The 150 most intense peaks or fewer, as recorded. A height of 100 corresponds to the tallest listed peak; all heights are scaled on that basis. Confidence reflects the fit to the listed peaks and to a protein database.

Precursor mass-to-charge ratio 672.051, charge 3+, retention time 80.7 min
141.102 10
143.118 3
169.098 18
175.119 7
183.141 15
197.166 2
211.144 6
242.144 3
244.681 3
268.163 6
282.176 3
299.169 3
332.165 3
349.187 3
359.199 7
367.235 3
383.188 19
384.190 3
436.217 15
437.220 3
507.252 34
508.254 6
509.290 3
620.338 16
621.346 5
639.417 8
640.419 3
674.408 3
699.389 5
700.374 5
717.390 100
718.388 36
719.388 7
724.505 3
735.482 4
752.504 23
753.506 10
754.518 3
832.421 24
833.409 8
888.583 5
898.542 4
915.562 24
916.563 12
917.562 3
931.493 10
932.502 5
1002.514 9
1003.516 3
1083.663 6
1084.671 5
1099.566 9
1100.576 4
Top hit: KLVQLGIYPAVDPLASSSR [0.99]
Elemental formula: C91H152N24O27
Bonds covered: 12 of 18
Protein's organism: Streptococcus pneumoniae
Measured neutral mass: 2013.131 Da
What each peak is:
| m/z | ion |
|---|---|
| 717.390 | y(7) |
| 718.388 | y(7) 13C |
| 507.252 | y(5) |
| 915.562 | b(8) |
| 832.421 | y(8) |
| 752.504 | b(7) |
| 169.098 | PA internal |
| 620.338 | y(6) |
| 436.217 | y(4) |
| 916.563 | b(8) 13C |
| 931.493 | y(9) |
| 753.506 | b(7) 13C |
| 141.102 | PA-CO internal |
| 1002.514 | y(10) |
| 1099.566 | y(11) |
| 639.417 | b(6) |
| 719.388 | y(7) 13C2 |
| 175.119 | y(1) |
| 359.199 | y(7)++ |
| 508.254 | y(5) 13C |
| 1083.663 | b(10) |
| 211.144 | PL internal |
| 268.163 | PAV internal |
| 700.374 | y(7)-NH3 |
| 932.502 | y(9) 13C |
| 1084.671 | b(10) 13C |
| 621.346 | y(6) 13C |
| 699.389 | y(7)-H2O |
| 1100.576 | y(11) 13C |
| 735.482 | b(7)-NH3 |
| 898.542 | b(8)-NH3 |
| 437.220 | y(4) 13C |
| 917.562 | b(8) 13C2 |
| 640.419 | b(6) 13C |
| 299.169 | QLG internal |
| 349.187 | y(3) |
| 724.505 | a(7) |
| 1003.516 | y(10) 13C |

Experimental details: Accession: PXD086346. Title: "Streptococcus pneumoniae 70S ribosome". Organism: Streptococcus pneumoniae TIGR4. Sample conditions: strain: TIGR4; material: purified 70S ribosome; extract: in-gel trypsin digest, three gel slices. Digest: trypsin. These spectra were measured on Q Exactive HF.